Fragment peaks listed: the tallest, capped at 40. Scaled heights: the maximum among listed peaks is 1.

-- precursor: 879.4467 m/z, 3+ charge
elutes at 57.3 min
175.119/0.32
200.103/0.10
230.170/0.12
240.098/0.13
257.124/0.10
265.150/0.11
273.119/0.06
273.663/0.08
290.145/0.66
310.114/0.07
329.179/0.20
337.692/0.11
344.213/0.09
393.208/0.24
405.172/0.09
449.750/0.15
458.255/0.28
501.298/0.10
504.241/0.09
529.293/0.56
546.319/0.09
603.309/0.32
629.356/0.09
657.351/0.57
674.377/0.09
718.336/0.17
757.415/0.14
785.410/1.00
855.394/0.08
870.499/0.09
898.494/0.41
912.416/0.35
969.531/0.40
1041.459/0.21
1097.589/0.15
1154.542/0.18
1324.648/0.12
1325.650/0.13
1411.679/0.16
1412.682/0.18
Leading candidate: [+229.1629]-NGGAQQLAQQSGLLEGHDVVDDR [99%]
Modified residues: a TMT 6/10/11-plex tag on the N-terminus; Molecular formula: C106[13C]4H179N34[15N]O40; Theoretical neutral mass: 2635.3153 Da; Precursor mass error: +1.1 ppm; Bonds covered: 20 of 22
Labelled peaks:
175.119/0.32 <y1>
200.103/0.10 <int(AQ)>
230.170/0.12 <tag ion>
240.098/0.13 <n/a>
257.124/0.10 <int(QQ)>
265.150/0.11 <n/a>
273.119/0.06 <y2-NH3>
273.663/0.08 <n/a>
290.145/0.66 <y2>
310.114/0.07 <int(GHD)>
329.179/0.20 <n/a>
337.692/0.11 <n/a>
344.213/0.09 <b1>
393.208/0.24 <n/a>
405.172/0.09 <y3>
449.750/0.15 <n/a>
458.255/0.28 <b3>
501.298/0.10 <a4>
504.241/0.09 <y4>
529.293/0.56 <b4>
546.319/0.09 <n/a>
603.309/0.32 <y5>
629.356/0.09 <a5>
657.351/0.57 <b5>
674.377/0.09 <n/a>
718.336/0.17 <y6>
757.415/0.14 <a6>
785.410/1.00 <b6>
855.394/0.08 <y7>
870.499/0.09 <a7>
898.494/0.41 <b7>
912.416/0.35 <y8>
969.531/0.40 <b8>
1041.459/0.21 <y9>
1097.589/0.15 <b9>
1154.542/0.18 <y10>
1324.648/0.12 <y12>
1325.650/0.13 <y12 13C>
1411.679/0.16 <y13>
1412.682/0.18 <y13 13C>

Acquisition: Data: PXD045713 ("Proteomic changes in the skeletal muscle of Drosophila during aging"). The sample is from Drosophila melanogaster. Conditions of this sample: run type: fraction series; strain: w1118; material: thorax (skeletal muscle), male; mixed conditions: age 1 week and 8 weeks; fraction: 7. Enzymatic digestion was performed using trypsin. Run on Orbitrap Fusion, fragmented with HCD.